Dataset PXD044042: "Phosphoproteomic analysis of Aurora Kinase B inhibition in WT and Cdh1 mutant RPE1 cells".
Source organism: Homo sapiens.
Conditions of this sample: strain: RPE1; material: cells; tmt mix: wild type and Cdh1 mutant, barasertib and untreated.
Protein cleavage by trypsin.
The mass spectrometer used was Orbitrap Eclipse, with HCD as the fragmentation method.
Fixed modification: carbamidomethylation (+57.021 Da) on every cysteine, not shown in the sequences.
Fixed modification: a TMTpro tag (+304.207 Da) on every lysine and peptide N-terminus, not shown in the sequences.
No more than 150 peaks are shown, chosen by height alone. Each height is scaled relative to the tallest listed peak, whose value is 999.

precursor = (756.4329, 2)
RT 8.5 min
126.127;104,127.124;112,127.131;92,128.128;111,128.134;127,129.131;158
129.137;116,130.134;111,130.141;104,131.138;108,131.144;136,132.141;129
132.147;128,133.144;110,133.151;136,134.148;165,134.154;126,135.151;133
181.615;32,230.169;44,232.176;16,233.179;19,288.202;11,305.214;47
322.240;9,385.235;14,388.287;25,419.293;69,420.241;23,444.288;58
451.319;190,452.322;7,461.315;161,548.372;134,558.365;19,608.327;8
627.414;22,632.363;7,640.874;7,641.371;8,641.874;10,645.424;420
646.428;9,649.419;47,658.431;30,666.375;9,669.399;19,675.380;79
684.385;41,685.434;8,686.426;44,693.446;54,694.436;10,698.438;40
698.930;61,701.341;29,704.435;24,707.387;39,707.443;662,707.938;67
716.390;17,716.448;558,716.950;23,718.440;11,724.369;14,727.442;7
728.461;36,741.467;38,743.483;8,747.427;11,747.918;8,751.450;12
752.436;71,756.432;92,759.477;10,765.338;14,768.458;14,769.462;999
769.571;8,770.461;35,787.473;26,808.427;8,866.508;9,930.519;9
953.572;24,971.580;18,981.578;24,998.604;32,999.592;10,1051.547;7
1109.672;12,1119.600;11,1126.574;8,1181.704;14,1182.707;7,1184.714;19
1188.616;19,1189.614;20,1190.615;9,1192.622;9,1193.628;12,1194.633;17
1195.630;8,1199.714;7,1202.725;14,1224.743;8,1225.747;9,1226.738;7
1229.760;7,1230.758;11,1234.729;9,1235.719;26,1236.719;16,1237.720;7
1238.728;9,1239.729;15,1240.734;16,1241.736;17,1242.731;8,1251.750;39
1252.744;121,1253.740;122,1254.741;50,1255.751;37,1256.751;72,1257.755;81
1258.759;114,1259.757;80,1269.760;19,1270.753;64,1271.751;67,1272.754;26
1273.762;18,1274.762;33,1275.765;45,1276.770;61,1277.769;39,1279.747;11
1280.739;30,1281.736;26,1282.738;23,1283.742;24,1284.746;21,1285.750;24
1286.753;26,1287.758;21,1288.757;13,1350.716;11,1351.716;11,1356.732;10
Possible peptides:
- RPQT(+79.97)PPK [very strong]
Formula: C52[13C]14H113N14[15N]4O19P
Monoisotopic mass: 1510.8518 Da
Error: -0.4 ppm
Bonds covered: 6 of 6
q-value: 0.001
Peak assignments: 769.462 b4-H3PO4, 707.443 precursor-H3PO4(2+), 645.424 y3, 451.319 y1, 134.148 reporter ion, 461.315 b1, 129.131 reporter ion, 133.151 reporter ion, 131.144 reporter ion, 548.372 y2, 135.151 reporter ion, 132.141 reporter ion, 132.147 reporter ion, 128.134 reporter ion, 134.154 reporter ion, 129.137 reporter ion, 127.124 reporter ion, 130.134 reporter ion, 128.128 reporter ion, 133.144 reporter ion, 131.138 reporter ion, 126.127 reporter ion, 130.141 reporter ion, 756.432 precursor(2+), 127.131 reporter ion, 305.214 intact tag, 686.426 b3, 728.461 y4-H3PO4, 770.461 b4-H3PO4 13C, 658.431 a3, 953.572 y6-H3PO4, 627.414 y3-H2O, 558.365 b2, 669.399 b3-NH3, 385.235 b4-H3PO4(2+), 747.427 precursor-H2O(2+), 646.428 y3 13C, 866.508 b5-H3PO4, 747.918 precursor-NH3(2+), 808.427 y4-H2O, 1051.547 y6, 452.322 y1 13C